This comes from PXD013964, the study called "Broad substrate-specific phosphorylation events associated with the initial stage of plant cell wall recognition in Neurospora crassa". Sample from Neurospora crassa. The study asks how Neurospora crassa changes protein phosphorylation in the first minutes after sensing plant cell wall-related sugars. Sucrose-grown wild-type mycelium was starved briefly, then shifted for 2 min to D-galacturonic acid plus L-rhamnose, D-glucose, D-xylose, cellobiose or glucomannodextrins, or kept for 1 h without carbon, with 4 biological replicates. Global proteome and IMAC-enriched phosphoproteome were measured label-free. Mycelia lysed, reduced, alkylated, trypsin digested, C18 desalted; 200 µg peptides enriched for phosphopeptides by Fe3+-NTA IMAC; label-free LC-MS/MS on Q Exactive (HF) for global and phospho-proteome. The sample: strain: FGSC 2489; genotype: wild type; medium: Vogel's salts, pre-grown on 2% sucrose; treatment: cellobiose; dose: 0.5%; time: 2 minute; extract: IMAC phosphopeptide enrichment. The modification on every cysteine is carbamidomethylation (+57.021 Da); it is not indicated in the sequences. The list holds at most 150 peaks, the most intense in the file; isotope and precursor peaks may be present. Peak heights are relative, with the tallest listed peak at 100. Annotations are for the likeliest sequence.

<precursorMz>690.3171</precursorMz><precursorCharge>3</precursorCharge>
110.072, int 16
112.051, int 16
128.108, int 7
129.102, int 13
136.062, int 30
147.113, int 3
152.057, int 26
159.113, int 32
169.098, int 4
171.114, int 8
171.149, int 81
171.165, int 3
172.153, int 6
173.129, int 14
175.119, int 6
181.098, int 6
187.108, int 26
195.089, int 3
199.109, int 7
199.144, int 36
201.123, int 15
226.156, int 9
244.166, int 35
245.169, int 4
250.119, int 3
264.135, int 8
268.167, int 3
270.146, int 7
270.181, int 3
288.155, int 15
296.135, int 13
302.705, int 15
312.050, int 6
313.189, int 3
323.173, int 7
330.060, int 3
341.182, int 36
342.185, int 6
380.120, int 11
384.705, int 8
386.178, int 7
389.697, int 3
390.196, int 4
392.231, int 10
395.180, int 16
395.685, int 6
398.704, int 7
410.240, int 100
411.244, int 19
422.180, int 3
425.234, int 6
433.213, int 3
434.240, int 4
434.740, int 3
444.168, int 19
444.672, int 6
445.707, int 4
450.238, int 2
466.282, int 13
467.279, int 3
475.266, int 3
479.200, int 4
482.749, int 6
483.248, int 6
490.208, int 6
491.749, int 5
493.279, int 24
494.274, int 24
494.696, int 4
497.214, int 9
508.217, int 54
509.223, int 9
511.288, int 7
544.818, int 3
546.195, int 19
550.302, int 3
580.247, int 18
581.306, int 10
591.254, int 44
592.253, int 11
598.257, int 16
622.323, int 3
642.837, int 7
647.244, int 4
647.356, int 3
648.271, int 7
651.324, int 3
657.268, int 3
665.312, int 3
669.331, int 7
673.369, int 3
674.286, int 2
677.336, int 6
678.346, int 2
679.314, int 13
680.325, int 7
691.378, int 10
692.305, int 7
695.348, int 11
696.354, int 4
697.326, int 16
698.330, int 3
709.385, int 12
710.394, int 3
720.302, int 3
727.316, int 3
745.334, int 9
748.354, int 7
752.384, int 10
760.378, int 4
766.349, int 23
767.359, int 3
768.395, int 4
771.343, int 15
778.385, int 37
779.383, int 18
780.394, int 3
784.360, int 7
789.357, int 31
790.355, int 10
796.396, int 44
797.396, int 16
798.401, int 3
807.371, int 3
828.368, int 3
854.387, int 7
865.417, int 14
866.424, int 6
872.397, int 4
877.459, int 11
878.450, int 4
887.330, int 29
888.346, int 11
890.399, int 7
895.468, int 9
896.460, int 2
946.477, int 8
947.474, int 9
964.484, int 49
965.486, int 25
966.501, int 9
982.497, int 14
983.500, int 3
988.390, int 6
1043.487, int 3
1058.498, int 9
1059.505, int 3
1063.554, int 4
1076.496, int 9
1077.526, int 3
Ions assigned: 147.113 = y1, 244.166 = y2, 508.217 = y4, 887.330 = y7, 444.168 = y7^2, 988.390 = y8, 494.696 = y8^2, 199.144 = b2, 494.274 = b5, 581.306 = b6, 695.348 = b7, 796.396 = b8, 398.704 = b8^2, 895.468 = b9, 982.497 = b10, 491.749 = b10^2, 129.102 = y1-H2O, 226.156 = y2-H2O, 313.189 = y3-H3PO4, 410.240 = y4-H3PO4, 490.208 = y4-H2O, 591.254 = y5-H3PO4, 296.135 = y5-H3PO4^2, 692.305 = y6-H3PO4, 789.357 = y7-H3PO4, 395.180 = y7-H3PO4^2, 890.399 = y8-H3PO4, 445.707 = y8-H3PO4^2, 1076.496 = y10-H3PO4, 677.336 = b7-H2O, 778.385 = b8-H2O, 389.697 = b8-H2O^2, 877.459 = b9-H2O, 964.484 = b10-H2O, 482.749 = b10-H2O^2, 1063.554 = b11-H2O, 171.149 = a2, 466.282 = a5, 768.395 = a8, 159.113 = int VS-CO, 169.098 = int VS-H2O, 171.114 = int TP-CO, 173.129 = int VT-CO, 181.098 = int TP-H2O, 187.108 = int VS, 195.089 = int GH, 199.109 = int TP, 201.123 = int VT, 270.146 = int TVS-H2O, 288.155 = int TVS, 380.120 = int PTT[+79.9663], 110.072 = immonium H, 172.153 = a2 M+1, 245.169 = y2 M+1, 395.685 = y7-H3PO4^2 M+1, 411.244 = y4-H3PO4 M+1, 444.672 = y7^2 M+1, 467.279 = a5 M+1, 483.248 = b10-H2O^2 M+1, 509.223 = y4 M+1, 592.253 = y5-H3PO4 M+1, 678.346 = b7-H2O M+1, 696.354 = b7 M+1, 779.383 = b8-H2O M+1, 780.394 = b8-H2O M+2, 790.355 = y7-H3PO4 M+1, 797.396 = b8 M+1, 798.401 = b8 M+2, 878.450 = b9-H2O M+1, 888.346 = y7 M+1, 896.460 = b9 M+1, 965.486 = b10-H2O M+1, 966.501 = b10-H2O M+2, 983.500 = b10 M+1
ID: VVTGHSNTVSVTPTT[+79.9663]PS[+79.9663]PK
How sure: likely, 70%
Alternative assignments: VVTGHSNTVSVTPT[+79.9663]TPS[+79.9663]PK (long shot, 25%)
Observed mass: 2067.929 Da